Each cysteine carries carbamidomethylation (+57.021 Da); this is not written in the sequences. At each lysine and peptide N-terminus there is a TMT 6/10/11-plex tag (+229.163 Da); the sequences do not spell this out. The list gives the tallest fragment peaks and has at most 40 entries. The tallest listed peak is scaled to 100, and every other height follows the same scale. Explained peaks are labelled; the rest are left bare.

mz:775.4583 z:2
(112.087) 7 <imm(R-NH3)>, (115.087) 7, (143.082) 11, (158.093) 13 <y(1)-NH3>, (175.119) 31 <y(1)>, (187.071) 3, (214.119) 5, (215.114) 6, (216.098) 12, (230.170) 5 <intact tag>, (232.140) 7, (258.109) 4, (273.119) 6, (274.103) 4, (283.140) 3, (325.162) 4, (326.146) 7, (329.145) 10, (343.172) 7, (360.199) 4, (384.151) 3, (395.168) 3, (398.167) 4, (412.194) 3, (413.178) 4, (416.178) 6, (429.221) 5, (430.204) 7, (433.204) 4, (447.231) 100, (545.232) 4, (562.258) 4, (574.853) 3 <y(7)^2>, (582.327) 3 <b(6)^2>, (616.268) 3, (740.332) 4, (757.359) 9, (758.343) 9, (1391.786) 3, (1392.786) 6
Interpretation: GDKFQELVR (good)
Molecular formula: C64[13C]8H118N16[15N]2O19
Precursor mass error: -0.6 ppm
Bonds covered: 3 of 8
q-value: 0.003
Taxon: Synechococcus elongatus
Neutral mass: 1548.902 Da

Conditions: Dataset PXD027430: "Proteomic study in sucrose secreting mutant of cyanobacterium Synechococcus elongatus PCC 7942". In terms of species, the sample is from Synechococcus elongatus PCC 7942 = FACHB-805. The sample: strain: PCC 7942. Peptides were generated by digestion with trypsin. Data acquired on Q Exactive HF.